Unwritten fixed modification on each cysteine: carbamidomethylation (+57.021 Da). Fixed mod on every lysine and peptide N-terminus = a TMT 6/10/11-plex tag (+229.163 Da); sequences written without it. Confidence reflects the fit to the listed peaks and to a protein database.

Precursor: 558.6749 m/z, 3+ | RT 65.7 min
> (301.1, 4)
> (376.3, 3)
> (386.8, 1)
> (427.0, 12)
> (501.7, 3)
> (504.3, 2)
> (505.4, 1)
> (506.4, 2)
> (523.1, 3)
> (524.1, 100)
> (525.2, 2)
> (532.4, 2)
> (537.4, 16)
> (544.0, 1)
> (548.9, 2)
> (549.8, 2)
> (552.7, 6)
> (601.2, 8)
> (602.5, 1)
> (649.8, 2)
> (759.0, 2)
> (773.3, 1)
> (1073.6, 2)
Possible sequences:
* RISFPTAAPQK 90%
PTMs: only the fixed ones
Elemental formula: C71[13C]8H130N18[15N]2O19
Mass error: -0.1 ppm
Bonds covered: 3 of 10
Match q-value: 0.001
Precursor neutral mass: 1673.003 Da
Annotated peaks: 301.1 y3(2+), 376.3 y1, 501.7 b7(2+), 537.4 b8(2+), 552.7 parent-H2O(3+), 601.2 y3, 1073.6 b8

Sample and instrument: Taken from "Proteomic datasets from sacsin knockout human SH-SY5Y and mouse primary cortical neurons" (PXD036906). This sample is of Mus musculus origin. Protease used: trypsin. The method of fragmentation was CID. Fragment tolerance: 0.5 m/z.